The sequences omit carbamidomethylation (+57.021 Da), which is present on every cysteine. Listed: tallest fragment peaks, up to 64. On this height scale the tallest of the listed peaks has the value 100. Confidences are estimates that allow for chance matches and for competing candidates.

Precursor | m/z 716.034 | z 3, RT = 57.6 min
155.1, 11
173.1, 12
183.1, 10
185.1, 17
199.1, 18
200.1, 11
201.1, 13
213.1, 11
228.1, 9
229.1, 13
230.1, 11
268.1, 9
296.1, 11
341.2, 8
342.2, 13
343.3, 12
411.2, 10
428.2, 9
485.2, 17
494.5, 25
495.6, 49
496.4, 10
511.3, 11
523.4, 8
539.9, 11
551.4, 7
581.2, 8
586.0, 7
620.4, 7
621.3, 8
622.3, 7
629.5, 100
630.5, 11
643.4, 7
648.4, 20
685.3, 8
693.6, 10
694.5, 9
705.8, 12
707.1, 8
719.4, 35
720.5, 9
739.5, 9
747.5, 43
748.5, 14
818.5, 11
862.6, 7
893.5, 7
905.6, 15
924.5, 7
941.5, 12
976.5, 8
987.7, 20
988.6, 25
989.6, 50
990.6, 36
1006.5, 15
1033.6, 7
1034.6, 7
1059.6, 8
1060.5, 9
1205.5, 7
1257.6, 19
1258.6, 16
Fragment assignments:
155.1,y_1 +K[Label:13C(6)15N(2)]
268.1,y_2 +I
428.2,y_3 +C
485.2,y_4 +G
648.4,y_5 +Y
719.4,y_6 +A
818.5,y_7 +V
905.6,y_8 +S
1006.5,y_9 +T
1205.5,y_11 +AQ
213.1,b_2 +VL
643.4,b_6
941.5,b_9 +LNA
621.3,b_12^2 +AQT
411.2,y_3-NH3
988.6,y_9-H2O
989.6,y_9-NH3
924.5,b_9-NH3
987.7,b_19-H2O^2
185.1,a_2
720.5,y_6 isotope
990.6,y_9-NH3 isotope
Proposed peptide: VLTAEELNAAQTSVAYGCIK[Label:13C(6)15N(2)], 0.99
Monoisotopic mass: 2145.0867 Da; Matched intensity: 37%; Backbone bonds with an ion: 12 of 19; Organism: Homo sapiens; Precursor neutral mass: 2145.080 Da; Residues whose order the peaks leave open: V1-L2, T3-E6, L7-A9, A10-Q11

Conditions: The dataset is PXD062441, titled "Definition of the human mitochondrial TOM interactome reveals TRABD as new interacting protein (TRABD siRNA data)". The material is from Homo sapiens. Recorded for this sample: strain: HEK293 Flp-In T-REx; material: whole cell lysate; medium: SILAC DMEM high glucose with 10% dialyzed FBS; time: 72 h after siRNA transfection; silac mix: TRABD siRNA versus non-targeting siRNA. Digested with trypsin. Instrument: Orbitrap Ascend (fragmentation by HCD). Fragment tolerance: 0.5 m/z.